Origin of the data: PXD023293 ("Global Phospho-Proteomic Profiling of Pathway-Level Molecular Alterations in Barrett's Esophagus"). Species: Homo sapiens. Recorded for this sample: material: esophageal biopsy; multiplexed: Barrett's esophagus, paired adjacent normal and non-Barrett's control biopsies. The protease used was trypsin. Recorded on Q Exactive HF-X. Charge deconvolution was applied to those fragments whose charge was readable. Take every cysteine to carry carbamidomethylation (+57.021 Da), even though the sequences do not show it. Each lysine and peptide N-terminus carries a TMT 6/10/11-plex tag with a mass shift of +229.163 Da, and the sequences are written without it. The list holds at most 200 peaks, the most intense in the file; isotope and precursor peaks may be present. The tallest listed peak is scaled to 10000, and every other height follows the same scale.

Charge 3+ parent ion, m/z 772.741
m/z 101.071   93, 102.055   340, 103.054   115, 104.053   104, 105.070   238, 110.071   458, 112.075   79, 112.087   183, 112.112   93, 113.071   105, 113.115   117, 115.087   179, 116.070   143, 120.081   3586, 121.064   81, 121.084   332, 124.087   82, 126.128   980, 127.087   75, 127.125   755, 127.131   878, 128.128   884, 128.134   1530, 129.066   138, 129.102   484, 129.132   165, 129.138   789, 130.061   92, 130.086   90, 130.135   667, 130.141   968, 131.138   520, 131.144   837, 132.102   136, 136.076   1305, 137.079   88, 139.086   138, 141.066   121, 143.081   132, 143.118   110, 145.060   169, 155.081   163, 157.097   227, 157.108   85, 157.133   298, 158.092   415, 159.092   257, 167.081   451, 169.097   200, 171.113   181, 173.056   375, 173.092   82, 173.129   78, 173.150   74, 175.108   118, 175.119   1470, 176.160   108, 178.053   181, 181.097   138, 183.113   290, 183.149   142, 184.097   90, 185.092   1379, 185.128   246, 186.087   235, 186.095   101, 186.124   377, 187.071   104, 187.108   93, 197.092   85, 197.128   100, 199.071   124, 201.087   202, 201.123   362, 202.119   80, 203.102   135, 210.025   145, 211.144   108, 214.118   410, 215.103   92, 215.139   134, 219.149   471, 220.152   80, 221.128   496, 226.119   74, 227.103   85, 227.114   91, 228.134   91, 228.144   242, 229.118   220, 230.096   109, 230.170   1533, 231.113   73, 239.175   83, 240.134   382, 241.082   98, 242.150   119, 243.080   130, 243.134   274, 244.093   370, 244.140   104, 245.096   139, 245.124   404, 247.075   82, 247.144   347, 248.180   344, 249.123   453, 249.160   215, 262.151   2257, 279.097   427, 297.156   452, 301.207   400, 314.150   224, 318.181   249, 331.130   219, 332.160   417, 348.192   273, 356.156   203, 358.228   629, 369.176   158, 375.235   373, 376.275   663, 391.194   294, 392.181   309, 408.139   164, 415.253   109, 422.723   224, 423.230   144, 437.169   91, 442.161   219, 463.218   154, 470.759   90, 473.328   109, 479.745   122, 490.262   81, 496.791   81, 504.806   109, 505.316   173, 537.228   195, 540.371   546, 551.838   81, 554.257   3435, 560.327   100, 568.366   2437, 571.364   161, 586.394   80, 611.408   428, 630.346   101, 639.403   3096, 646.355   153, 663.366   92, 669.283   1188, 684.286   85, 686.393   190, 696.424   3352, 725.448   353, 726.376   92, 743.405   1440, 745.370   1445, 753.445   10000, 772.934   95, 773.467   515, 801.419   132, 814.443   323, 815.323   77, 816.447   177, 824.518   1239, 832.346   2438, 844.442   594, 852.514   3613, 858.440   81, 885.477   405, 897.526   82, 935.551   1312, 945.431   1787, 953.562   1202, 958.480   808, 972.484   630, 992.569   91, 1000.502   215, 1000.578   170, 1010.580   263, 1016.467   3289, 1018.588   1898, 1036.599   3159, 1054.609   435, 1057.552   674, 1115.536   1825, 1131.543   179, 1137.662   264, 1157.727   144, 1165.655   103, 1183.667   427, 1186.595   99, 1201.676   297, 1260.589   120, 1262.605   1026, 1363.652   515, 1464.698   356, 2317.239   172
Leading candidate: AGPLAGGVTTFVALYDYESR, probability 99%
Modifications: only the fixed ones
Formula: C103[13C]4H163N24[15N]O32
Intensity explained: 76%
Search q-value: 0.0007
Taxon: Homo sapiens
Assignments: 175.119 y1, 262.151 y2, 391.194 y3, 554.257 y4, 669.283 y5, 832.346 y6, 945.431 y7, 1016.467 y8, 1115.536 y9, 1262.605 y10, 1363.652 y11, 1464.698 y12, 301.207 b1, 358.228 b2, 568.366 b4, 639.403 b5, 696.424 b6, 753.445 b7, 852.514 b8, 953.562 b9, 1054.609 b10, 1201.676 b11, 157.108 y1-H2O, 158.092 y1-NH3, 244.140 y2-H2O, 245.124 y2-NH3, 537.228 y4-NH3, 815.323 y6-NH3, 935.551 b9-H2O, 1036.599 b10-H2O, 1183.667 b11-H2O, 540.371 a4, 611.408 a5, 725.448 a7, 824.518 a8, 101.071 internal AG-CO, 127.087 internal GP-CO, 129.066 internal AG, 129.102 internal GV-CO, 143.118 internal VA-CO, 155.081 internal GP, 157.097 internal GV, 157.133 internal LA-CO, 171.113 internal VA, 173.129 internal VT-CO, 175.108 internal TT-CO, 183.113 internal VT-H2O, 183.149 internal PL-CO, 185.092 internal TT-H2O, 185.128 internal LA, 186.087 internal AGG, 201.123 internal VT, 203.102 internal TT, 211.144 internal PL, 214.118 internal GGV, 219.149 internal FV-CO, 221.128 internal TF-CO, 231.113 internal TF-H2O, 242.150 internal LAG, 247.144 internal FV, 249.123 internal TF, 279.097 internal YD, 318.181 internal FVA, 348.192 internal TFV, 392.181 internal LYD, 408.139 internal DYE, 442.161 internal YDY, 463.218 internal ALYD, 102.055 immonium E, 112.087 immonium R-NH3, 120.081 immonium F, 136.076 immonium Y, 230.170 tag ion, 126.128 tag reporter, 127.125 tag reporter, 127.131 tag reporter, 128.128 tag reporter, 128.134 tag reporter, 129.132 tag reporter, 129.138 tag reporter, 130.135 tag reporter, 130.141 tag reporter, 131.138 tag reporter, 131.144 tag reporter, 121.084 immonium F isotope, 137.079 immonium Y isotope, 186.095 internal TT-H2O isotope, 220.152 internal FV-CO isotope